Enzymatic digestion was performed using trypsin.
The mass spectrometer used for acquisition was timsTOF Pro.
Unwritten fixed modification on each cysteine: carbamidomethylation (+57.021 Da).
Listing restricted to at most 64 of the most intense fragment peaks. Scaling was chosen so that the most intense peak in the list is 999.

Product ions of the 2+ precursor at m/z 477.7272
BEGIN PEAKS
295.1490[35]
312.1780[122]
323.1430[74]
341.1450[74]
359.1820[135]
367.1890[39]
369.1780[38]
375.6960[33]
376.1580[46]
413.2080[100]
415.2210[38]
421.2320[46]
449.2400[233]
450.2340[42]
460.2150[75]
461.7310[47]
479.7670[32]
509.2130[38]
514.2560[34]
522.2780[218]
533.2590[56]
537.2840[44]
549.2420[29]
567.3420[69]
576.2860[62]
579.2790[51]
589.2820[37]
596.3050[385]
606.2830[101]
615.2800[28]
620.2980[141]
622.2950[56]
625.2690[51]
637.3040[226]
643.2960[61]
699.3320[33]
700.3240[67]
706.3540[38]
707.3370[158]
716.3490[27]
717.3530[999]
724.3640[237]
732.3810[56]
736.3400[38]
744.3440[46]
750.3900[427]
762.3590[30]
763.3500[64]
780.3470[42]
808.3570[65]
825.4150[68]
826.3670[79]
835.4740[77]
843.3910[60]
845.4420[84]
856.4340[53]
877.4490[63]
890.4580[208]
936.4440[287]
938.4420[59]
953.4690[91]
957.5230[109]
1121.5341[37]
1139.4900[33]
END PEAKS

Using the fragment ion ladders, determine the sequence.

The precursor, m/z 477.7272 with charge state 2+, has neutral mass 953.440 Da.

The y series is read from the C-terminus and starts from water plus a proton (19.018):
y2 312.1780: +293.1602 = perhaps H + R (order unknown)
y3 449.2400: +137.0620 = H
y4 596.3050: +147.0650 = F
y5 724.3640: +128.0590 = Q
y6 825.4150: +101.0510 = T
End of the y ladder to MH+: 129.03 = E

Series: b; read from: N-terminus; start: a proton (1.007):
b? 643.2960: +642.2887 = an unresolved gap
b? 780.3470: +137.0510 = H
From the last b ion to the whole peptide (MH+ - H2O): 156.09 = R

The match is the peptide ETQFHHR. Its calculated mass is 953.447 Da.

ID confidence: 99%
Peak assignments:
ion	m/z
y2	312.1780
y3	449.2400
y4	596.3050
y5	724.3640
y6	825.4150
y6²⁺	413.2080
b5	643.2960
b6	780.3470
y2-NH3	295.1490
y4-NH3	579.2790
y5-NH3	707.3370
b3-H2O	341.1450
b5-H2O	625.2690